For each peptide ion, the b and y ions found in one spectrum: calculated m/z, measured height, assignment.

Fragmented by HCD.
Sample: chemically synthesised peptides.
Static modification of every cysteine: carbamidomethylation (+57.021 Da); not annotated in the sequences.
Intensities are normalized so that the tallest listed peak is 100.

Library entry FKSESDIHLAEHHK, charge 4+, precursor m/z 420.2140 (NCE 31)
• 593.8018 → 100.0 "y10^2"
• 436.2303 → 76.0 "y7^2"
• 621.3104 → 63.0 "y5"
• 734.3944 → 47.0 "y6"
• 284.1717 → 43.0 "y2"
• 147.1128 → 37.0 "y1"
• 328.8506 → 33.0 "y8^3"
• 492.7723 → 33.0 "y8^2"
• 550.2732 → 29.0 "y4"
• 276.1707 → 25.0 "b2"
• 291.1559 → 24.0 "y7^3"
• 421.2306 → 22.0 "y3"
• 694.3043 → 21.0 "b6"
• 871.4533 → 21.0 "y7"
• 367.7008 → 19.0 "y6^2"
• 658.3231 → 19.0 "y11^2"
• 701.8391 → 11.0 "y12^2"
• 472.7273 → 10.0 "b8^2"
• 766.3680 → 10.0 "b13^2"
• 211.1190 → 8.0 "y3^2"
• 468.2285 → 8.0 "y12^3"
• 492.2453 → 4.0 "b4"
• 510.9268 → 4.0 "y13^3"
• 629.3091 → 4.0 "b11^2"
• 363.2027 → 3.0 "b3"
• 419.8752 → 3.0 "b11^3"
• 142.5895 → 2.0 "y2^2"

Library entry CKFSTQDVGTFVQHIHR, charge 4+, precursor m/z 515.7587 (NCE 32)
• 547.7963 → 100.0 "y9^2"
• 562.3209 → 38.0 "y4"
• 690.3794 → 36.0 "y5"
• 175.1190 → 28.0 "y1"
• 867.3665 → 27.0 "b7"
• 468.7617 → 26.0 "y7^2"
• 654.8440 → 26.0 "y11^2"
• 312.1779 → 24.0 "y2"
• 597.3306 → 23.0 "y10^2"
• 789.4478 → 23.0 "y6"
• 425.2619 → 18.0 "y3"
• 434.1869 → 18.0 "b7^2"
• 289.1329 → 13.0 "b2"
• 395.2275 → 13.0 "y6^2"
• 519.2856 → 12.0 "y8^2"
• 624.2810 → 11.0 "b5"
• 436.2013 → 10.0 "b3"
• 523.2333 → 10.0 "b4"
• 936.5162 → 10.0 "y7"
• 1094.5853 → 8.0 "y9"
• 376.6734 → 5.0 "b6^2"
• 281.6641 → 2.0 "y4^2"
• 312.6441 → 2.0 "b5^2"
• 345.6934 → 2.0 "y5^2"
• 718.8733 → 2.0 "y12^2"
• 752.3396 → 2.0 "b6"
• 1037.5640 → 2.0 "y8"

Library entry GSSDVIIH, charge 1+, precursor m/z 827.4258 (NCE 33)
• 156.0768 → 100.0 "y1"
• 269.1608 → 91.0 "y2"
• 446.1881 → 83.0 "b5"
• 559.2722 → 47.0 "b6"
• 347.1198 → 33.0 "b4"
• 382.2449 → 28.0 "y3"
• 672.3563 → 10.0 "b7"
• 481.3133 → 8.0 "y4"

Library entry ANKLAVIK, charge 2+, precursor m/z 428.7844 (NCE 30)
• 147.1128 → 100.0 "y1"
• 543.3865 → 44.0 "y5"
• 260.1969 → 38.0 "y2"
• 671.4814 → 35.0 "y6"
• 430.3024 → 27.0 "y4"
• 597.3719 → 26.0 "b6"
• 393.2658 → 23.0 "y7^2"
• 186.0873 → 14.0 "b2"
• 359.2653 → 14.0 "y3"
• 427.2664 → 13.0 "b4"
• 498.3035 → 11.0 "b5"
• 336.2444 → 10.0 "y6^2"
• 314.1823 → 5.0 "b3"
• 785.5244 → 3.0 "y7"

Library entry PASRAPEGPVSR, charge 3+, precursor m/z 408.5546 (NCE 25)
• 563.8018 → 100.0 "y11^2"
• 528.2833 → 53.0 "y10^2"
• 515.2936 → 11.0 "y5"
• 229.6397 → 8.0 "y4^2"
• 355.1850 → 8.0 "b7^2"
• 169.0972 → 6.0 "b2"
• 458.2722 → 6.0 "y4"
• 383.6957 → 5.0 "b8^2"
• 361.2194 → 4.0 "y3"
• 242.1373 → 3.0 "b5^2"
• 258.1505 → 3.0 "y5^2"
• 766.3842 → 3.0 "b8"
• 175.1190 → 2.0 "y1"
• 262.1510 → 2.0 "y2"
• 371.1981 → 2.0 "y7^2"
• 483.2674 → 2.0 "b5"
• 644.3362 → 2.0 "y6"
• 709.3628 → 2.0 "b7"
• 290.6637 → 1.0 "b6^2"
• 432.2221 → 1.0 "b9^2"
• 484.7672 → 1.0 "y9^2"
• 741.3890 → 1.0 "y7"

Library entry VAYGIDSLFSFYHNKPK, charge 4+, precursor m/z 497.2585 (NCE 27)
• 584.3009 → 100.0 "y9^2"
• 510.7667 → 34.0 "y8^2"
• 640.8430 → 13.0 "y10^2"
• 684.3589 → 12.0 "y11^2"
• 741.8724 → 10.0 "y12^2"
• 171.1128 → 8.0 "b2"
• 244.1656 → 8.0 "y2"
• 467.2507 → 8.0 "y7^2"
• 391.1976 → 7.0 "b4"
• 706.3406 → 7.0 "b7"
• 826.9252 → 7.0 "y14^2"
• 389.8697 → 6.0 "y9^3"
• 623.3624 → 6.0 "y5"
• 504.2816 → 5.0 "b5"
• 619.3086 → 5.0 "b6"
• 786.4257 → 4.0 "y6"
• 334.1761 → 3.0 "b3"
• 393.7165 → 3.0 "y6^2"
• 486.3035 → 3.0 "y4"
• 798.4145 → 2.0 "y13^2"
• 819.4247 → 2.0 "b8"
• 933.4941 → 2.0 "y7"
• 1020.5261 → 2.0 "y8"
• 312.1848 → 1.0 "y5^2"
• 372.2605 → 1.0 "y3"
• 427.5644 → 1.0 "y10^3"
• 605.9737 → 1.0 "y15^3"

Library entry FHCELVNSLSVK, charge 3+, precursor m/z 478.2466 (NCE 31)
• 647.3723 → 100.0 "y6"
• 687.2919 → 80.0 "b5"
• 574.2078 → 74.0 "b4"
• 533.3293 → 34.0 "y5"
• 285.1346 → 33.0 "b2"
• 333.2133 → 29.0 "y3"
• 445.1653 → 19.0 "b3"
• 147.1128 → 16.0 "y1"
• 446.2973 → 15.0 "y4"
• 746.4407 → 13.0 "y7"
• 786.3604 → 11.0 "b6"
• 246.1812 → 10.0 "y2"
• 287.6076 → 8.0 "b4^2"
• 344.1496 → 6.0 "b5^2"

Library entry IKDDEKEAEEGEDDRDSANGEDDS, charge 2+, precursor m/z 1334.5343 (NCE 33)
• 1282.0129 → 100.0 "b23^2"
• 1180.4349 → 85.0 "y11"
• 1224.4995 → 70.0 "b22^2"
• 1065.4080 → 62.0 "y10"
• 472.2402 → 51.0 "b4"
• 729.3777 → 51.0 "b6"
• 1481.5259 → 45.0 "y14"
• 1213.9447 → 43.0 "y22^2"
• 1058.5000 → 41.0 "b9"
• 1187.5426 → 41.0 "b10"
• 929.4575 → 39.0 "b8"
• 1156.4313 → 39.0 "y21^2"
• 858.4203 → 37.0 "b7"
• 1073.9540 → 35.0 "b19^2"
• 1166.9860 → 31.0 "b21^2"
• 601.2828 → 30.0 "b5"
• 1098.9178 → 26.0 "y20^2"
• 1610.5685 → 24.0 "y15"
• 1277.9922 → 21.0 "y23^2"
• 1295.4618 → 21.0 "y12"
• 1488.6337 → 17.0 "b13"
• 1810.6482 → 17.0 "y17"
• 357.2133 → 15.0 "b3"
• 794.2799 → 15.0 "y8"
• 1016.9326 → 14.0 "b18^2"
• 1102.4647 → 14.0 "b20^2"
• 242.1863 → 13.0 "b2"
• 937.8979 → 13.0 "b16^2"
• 1603.6605 → 13.0 "b14"
• 1739.6111 → 11.0 "y16"
• 1373.6067 → 10.0 "b12"
• 1939.6908 → 10.0 "y18"
• 1034.3965 → 9.0 "y19^2"
• 636.2108 → 7.0 "y6"
• 522.1678 → 6.0 "y5"

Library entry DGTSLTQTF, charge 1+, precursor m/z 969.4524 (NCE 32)
• 166.0863 → 100.0 "y1"
• 267.1339 → 100.0 "y2"
• 274.1034 → 79.0 "b3"
• 575.2672 → 65.8 "b6"
• 474.2195 → 57.9 "b5"
• 361.1354 → 52.6 "b4"
• 496.2402 → 36.8 "y4"
• 395.1925 → 29.0 "y3"
• 804.3734 → 21.1 "b8"
• 173.0557 → 18.4 "b2"

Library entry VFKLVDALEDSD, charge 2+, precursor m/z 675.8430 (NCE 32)
• 221.0768 → 100.0 "y2"
• 488.3231 → 41.0 "b4"
• 773.4556 → 32.0 "b7"
• 587.3915 → 30.0 "b5"
• 134.0448 → 28.0 "y1"
• 336.1038 → 21.0 "y3"
• 886.5397 → 19.0 "b8"
• 247.1441 → 16.0 "b2"
• 375.2391 → 14.0 "b3"
• 702.4185 → 14.0 "b6"
• 465.1464 → 12.0 "y4"
• 1130.6093 → 12.0 "b10"
• 1104.5419 → 9.0 "y10"
• 1015.5823 → 8.0 "b9"
• 578.2304 → 6.0 "y5"
• 387.2314 → 4.0 "b7^2"
• 1251.6104 → 3.0 "y11"
• 443.7735 → 2.0 "b8^2"
• 508.2948 → 2.0 "b9^2"
• 565.8082 → 2.0 "b10^2"
• 649.2675 → 2.0 "y6"
• 764.2945 → 2.0 "y7"
• 609.3243 → 1.0 "b11^2"

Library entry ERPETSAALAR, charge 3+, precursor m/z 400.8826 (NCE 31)
• 430.2773 → 100.0 "y4"
• 359.2401 → 62.0 "y3"
• 501.3144 → 49.0 "y5"
• 246.1561 → 40.0 "y2"
• 175.1190 → 33.0 "y1"
• 512.2463 → 29.0 "b4"
• 588.3464 → 23.0 "y6"
• 700.3260 → 17.0 "b6"
• 286.1510 → 15.0 "b2"
• 613.2940 → 13.0 "b5"
• 771.3632 → 12.0 "b7"
• 842.4003 → 5.0 "b8"
• 383.2037 → 4.0 "b3"
• 180.1237 → 2.0 "y3^2"
• 689.3940 → 2.0 "y7"
• 215.6423 → 1.0 "y4^2"
• 307.1506 → 1.0 "b5^2"

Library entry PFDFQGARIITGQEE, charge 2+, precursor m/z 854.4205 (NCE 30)
• 360.1554 → 100.0 "b3"
• 1073.5586 → 56.0 "y10"
• 1145.6102 → 47.0 "b10"
• 1463.7125 → 37.0 "y13"
• 245.1284 → 33.0 "b2"
• 1201.6172 → 30.0 "y11"
• 1348.6855 → 24.0 "y12"
• 1246.6578 → 22.0 "b11"
• 277.1030 → 19.0 "y2"
• 507.2238 → 19.0 "b4"
• 563.2308 → 19.0 "y5"
• 716.3726 → 19.0 "b13^2"
• 1431.7379 → 17.0 "b13"
• 919.4421 → 16.0 "b8"
• 1032.5261 → 16.0 "b9"
• 1303.6793 → 16.0 "b12"
• 780.8939 → 15.0 "b14^2"
• 148.0604 → 14.0 "y1"
• 635.2824 → 14.0 "b5"
• 516.7667 → 13.0 "b9^2"
• 623.8326 → 12.0 "b11^2"
• 945.5000 → 12.0 "y8"
• 460.2247 → 10.0 "b8^2"
• 573.3087 → 10.0 "b10^2"
• 1016.5371 → 10.0 "y9"
• 1610.7809 → 10.0 "y14"
• 405.1616 → 7.0 "y3"
• 462.1831 → 6.0 "y4"
• 652.3433 → 6.0 "b12^2"
• 676.3148 → 4.0 "y6"
• 692.3038 → 2.0 "b6"
• 763.3409 → 2.0 "b7"
• 789.3989 → 2.0 "y7"
• 1560.7805 → 1.0 "b14"

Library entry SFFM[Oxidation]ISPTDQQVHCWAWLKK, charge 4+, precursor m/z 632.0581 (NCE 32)
• 898.9487 → 100.0 "y14^2"
• 529.2115 → 39.8 "b4"
• 599.6349 → 39.8 "y14^3"
• 235.1077 → 38.6 "b2"
• 799.8984 → 37.5 "y12^2"
• 850.4223 → 31.8 "y13^2"
• 942.4647 → 26.1 "y15^2"
• 382.1761 → 25.0 "b3"
• 275.2078 → 20.5 "y2"
• 642.2956 → 19.3 "b5"
• 1128.5771 → 18.2 "y8"
• 614.3264 → 17.0 "y9^2"
• 742.3850 → 17.0 "y11^2"
• 991.5182 → 17.0 "y7"
• 388.2918 → 13.6 "y3"
• 147.1128 → 12.5 "y1"
• 574.3712 → 11.4 "y4"
• 999.0067 → 11.4 "y16^2"
• 564.7922 → 8.0 "y8^2"
• 628.6456 → 6.8 "y15^3"
• 729.3276 → 6.8 "b6"
• 831.4875 → 6.8 "y6"
• 645.4083 → 5.7 "y5"
• 826.3804 → 5.7 "b7"
• 678.3557 → 4.5 "y10^2"
• 1227.6455 → 4.5 "y9"
• 567.2839 → 2.3 "y13^3"
• 666.3403 → 2.3 "y16^3"
• 1355.7041 → 2.3 "y10"

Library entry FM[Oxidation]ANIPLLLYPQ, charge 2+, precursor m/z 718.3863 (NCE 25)
• 244.1292 → 100.0 "y2"
• 1192.6434 → 20.0 "b10"
• 407.1925 → 16.0 "y3"
• 593.2752 → 11.0 "b5"
• 1029.5802 → 11.0 "b9"
• 843.4974 → 9.0 "y7"
• 916.4961 → 7.0 "b8"
• 147.0764 → 4.0 "y1"
• 480.1911 → 3.0 "b4"
• 803.4120 → 3.0 "b7"
• 295.1111 → 1.0 "b2"
• 520.2766 → 1.0 "y4"